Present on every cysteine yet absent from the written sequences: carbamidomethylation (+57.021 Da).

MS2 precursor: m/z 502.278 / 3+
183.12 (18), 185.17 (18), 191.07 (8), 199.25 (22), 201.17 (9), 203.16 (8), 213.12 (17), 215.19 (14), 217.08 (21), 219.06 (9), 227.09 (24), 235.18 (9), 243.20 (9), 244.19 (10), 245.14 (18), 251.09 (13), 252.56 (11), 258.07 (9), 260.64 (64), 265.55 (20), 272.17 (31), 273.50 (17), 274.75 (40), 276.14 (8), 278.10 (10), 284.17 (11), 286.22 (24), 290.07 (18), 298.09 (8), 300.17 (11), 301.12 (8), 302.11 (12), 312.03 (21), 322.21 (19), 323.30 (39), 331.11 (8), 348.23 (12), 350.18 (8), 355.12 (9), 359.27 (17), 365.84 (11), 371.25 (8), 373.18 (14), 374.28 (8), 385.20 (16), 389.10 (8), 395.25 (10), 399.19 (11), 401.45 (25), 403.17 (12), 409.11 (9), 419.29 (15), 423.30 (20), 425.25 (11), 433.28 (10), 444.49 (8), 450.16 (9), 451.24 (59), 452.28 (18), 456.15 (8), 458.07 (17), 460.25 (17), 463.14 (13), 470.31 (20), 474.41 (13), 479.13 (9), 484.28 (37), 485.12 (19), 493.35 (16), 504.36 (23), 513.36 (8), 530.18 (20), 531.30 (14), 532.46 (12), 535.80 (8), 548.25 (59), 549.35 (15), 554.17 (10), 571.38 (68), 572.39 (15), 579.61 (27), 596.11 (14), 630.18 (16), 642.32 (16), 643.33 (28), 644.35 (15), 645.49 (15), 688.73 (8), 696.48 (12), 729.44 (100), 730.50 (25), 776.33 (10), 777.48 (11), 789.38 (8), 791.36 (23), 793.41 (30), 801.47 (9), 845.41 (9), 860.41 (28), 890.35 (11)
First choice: LHVTPPMSAPDVLK
Confidence in the match: high, 99%
Modifications: none
Elemental formula: C68H113N17O19S
Theoretical neutral mass: 1503.8119 Da
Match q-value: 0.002
Protein's organism: Mus musculus
Neutral mass: 1503.812 Da
Peptide ends: one end was not made by the enzyme
Residues whose order the peaks leave open: P10-D11, V12-K14
Fragment matches: y2-NH3+ 243.20, b2+ 251.09, b5++ 274.75, b6++ 323.30, b3+ 350.18, y3+ 359.27, b4-H2O+ 433.28, b4+ 451.24, b4+ 13C 452.28, b5+ 548.25, b5+ 13C 549.35, y5+ 571.38, y5+ 13C 572.39, y6+ 642.32, y13++ 696.48, y7+ 729.44, y7+ 13C 730.50, b7+ 776.33, y8+ 860.41

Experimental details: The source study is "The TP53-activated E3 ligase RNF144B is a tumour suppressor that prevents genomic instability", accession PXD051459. The sample originates from Mus musculus. Experimental condition: material: oncogene-expressing (E1A, HRas G12V) mouse embryonic fibroblasts; genotype: Rnf144b knockdown (shRNA); medium: DMEM with 10% FBS. The digesting enzyme was trypsin. Setup: Orbitrap Eclipse, HCD. Fragment masses are of low resolution, good to about 0.5 m/z.